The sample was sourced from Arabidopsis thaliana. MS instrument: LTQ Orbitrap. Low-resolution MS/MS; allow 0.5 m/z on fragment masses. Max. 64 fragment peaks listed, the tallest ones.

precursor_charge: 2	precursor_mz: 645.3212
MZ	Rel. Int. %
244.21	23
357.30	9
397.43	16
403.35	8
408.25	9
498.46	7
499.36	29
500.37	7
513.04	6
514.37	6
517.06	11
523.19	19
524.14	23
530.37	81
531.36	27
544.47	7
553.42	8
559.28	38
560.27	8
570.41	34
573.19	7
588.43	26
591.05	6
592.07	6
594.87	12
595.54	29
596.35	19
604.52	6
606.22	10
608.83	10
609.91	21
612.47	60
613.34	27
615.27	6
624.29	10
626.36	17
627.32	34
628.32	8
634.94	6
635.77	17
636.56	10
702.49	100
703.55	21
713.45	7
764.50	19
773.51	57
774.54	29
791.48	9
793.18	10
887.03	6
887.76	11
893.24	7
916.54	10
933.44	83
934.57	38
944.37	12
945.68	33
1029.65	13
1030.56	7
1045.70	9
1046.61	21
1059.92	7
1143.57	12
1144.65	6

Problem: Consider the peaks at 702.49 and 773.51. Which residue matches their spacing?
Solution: The match is alanine (A): gap 71.02, residue mass 71.04.

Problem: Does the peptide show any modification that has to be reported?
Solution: The answer is yes: carbamidomethylation on C5 and carbamidomethylation on C9.

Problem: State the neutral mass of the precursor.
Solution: 1288.628 Da, obtained as 2 × (m/z − 1.00728).

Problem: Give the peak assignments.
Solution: y6 at 702.49, y7 +A at 773.51, y8 +C(cam) at 933.44, y9 +L at 1046.61, y9(2+) at 524.14, y10(2+) +A at 559.28, y11(2+) +A at 594.87, b3 +TAA at 244.21, b4 +L at 357.30, b6 +C(cam)A at 588.43, b9 +PAC(cam) at 916.54, b10 +L at 1029.65, b11 +N at 1143.57, b5-H2O at 499.36, b6-H2O at 570.41, b5-H2O+i at 500.37, y6+i at 703.55, y7+i at 774.54, y8+i at 934.57, b10+i at 1030.56, b11+i at 1144.65

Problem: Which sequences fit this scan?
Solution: TAALC(cam)APAC(cam)LNK (confidence 99%)

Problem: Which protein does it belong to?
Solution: Subtilisin-like protease SBT4.12 (SBT4.12, Q8L7D2), residues 371 to 382.